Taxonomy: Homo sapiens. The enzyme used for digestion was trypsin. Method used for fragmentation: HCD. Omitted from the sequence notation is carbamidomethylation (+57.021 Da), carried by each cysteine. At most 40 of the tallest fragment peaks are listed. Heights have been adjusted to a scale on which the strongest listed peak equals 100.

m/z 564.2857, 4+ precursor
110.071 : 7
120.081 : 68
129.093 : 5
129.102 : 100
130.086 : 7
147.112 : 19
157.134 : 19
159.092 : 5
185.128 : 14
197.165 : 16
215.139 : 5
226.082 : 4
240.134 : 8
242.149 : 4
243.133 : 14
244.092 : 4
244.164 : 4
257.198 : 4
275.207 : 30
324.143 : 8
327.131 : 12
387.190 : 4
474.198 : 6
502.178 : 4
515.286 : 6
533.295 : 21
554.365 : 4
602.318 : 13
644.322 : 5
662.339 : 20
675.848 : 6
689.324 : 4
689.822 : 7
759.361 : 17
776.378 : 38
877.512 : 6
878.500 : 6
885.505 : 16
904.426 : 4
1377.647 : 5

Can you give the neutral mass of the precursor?
M = (m/z − 1.00728) × 4 = 2253.114 Da.

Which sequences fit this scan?
KLALQWHPDNFQNEEEKK [very high, 99%]

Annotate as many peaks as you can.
{"129.102": "y1-H2O", "120.081": "immonium F", "776.378": "y6", "275.207": "y2", "533.295": "y4", "662.339": "y5", "147.112": "y1", "157.134": "internal LA-CO", "759.361": "y6-NH3", "185.128": "internal LA", "602.318": "b10²⁺", "327.131": "internal PDN", "324.143": "internal WH", "110.071": "immonium H", "130.086": "y1-NH3", "675.848": "b11²⁺", "474.198": "internal PDNF", "877.512": "b7", "515.286": "y4-H2O", "1377.647": "y11", "159.092": "immonium W", "644.322": "y5-H2O", "387.190": "internal EEK", "257.198": "y2-H2O", "554.365": "b5", "226.082": "internal NE-H2O", "242.149": "internal LQ", "689.324": "y11²⁺", "244.092": "internal NE", "502.178": "internal NEEE", "904.426": "y7"}

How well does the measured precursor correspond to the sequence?
Calculation gives m/z 564.2867, hence an error of -1.8 ppm.

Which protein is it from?
DnaJ homolog subfamily C member 3 (DNAJC3, Q13217), residues 416 to 433.

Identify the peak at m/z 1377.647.
m/z 1377.647 represents y11, namely the last 11 residues (PDNFQNEEEKK), charge 1+.